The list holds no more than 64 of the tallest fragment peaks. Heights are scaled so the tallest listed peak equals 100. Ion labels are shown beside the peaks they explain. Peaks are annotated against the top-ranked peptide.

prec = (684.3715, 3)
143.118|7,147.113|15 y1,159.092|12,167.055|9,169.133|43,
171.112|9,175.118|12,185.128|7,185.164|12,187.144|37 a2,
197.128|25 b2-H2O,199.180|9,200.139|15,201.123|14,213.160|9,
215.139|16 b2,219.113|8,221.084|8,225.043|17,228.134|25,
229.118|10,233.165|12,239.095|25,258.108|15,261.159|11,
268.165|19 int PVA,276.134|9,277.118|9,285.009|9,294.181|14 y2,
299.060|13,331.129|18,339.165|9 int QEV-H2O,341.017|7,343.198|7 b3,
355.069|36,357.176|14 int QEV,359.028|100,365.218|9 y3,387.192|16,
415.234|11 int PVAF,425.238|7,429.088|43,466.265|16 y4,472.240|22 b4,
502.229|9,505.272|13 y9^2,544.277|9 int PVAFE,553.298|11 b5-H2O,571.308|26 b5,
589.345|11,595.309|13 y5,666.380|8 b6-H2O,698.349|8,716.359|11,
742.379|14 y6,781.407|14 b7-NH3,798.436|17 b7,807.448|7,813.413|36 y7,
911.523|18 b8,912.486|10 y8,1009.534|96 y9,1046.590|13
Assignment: TIQEVINIMPVAFETAFK (secure)
Mods: none; Molecular formula: C95H151N21O27S; Monoisotopic mass: 2050.0809 Da; Mass error: +5.7 ppm; Intensity explained: 45%; Bond coverage: 15 of 17; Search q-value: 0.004; Neutral mass: 2050.093 Da; Specificity: one end was not made by the enzyme; Order not shown by the fragments: T1-I2, I6-N7

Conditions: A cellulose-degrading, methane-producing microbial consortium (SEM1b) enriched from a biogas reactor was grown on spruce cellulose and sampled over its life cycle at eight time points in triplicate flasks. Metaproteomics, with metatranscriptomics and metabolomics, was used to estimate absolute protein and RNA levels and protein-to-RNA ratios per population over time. Recorded for this sample: organism: SEM1b microbial consortium (Ruminiclostridium thermocellum, Coprothermobacter proteolyticus, Methanothermobacter thermautotrophicus and others); material: cells from culture; medium: spruce cellulose medium; time: 13 h. Proteins were subjected to digestion with trypsin. The mass spectrometer used was Q Exactive, with HCD as the fragmentation method.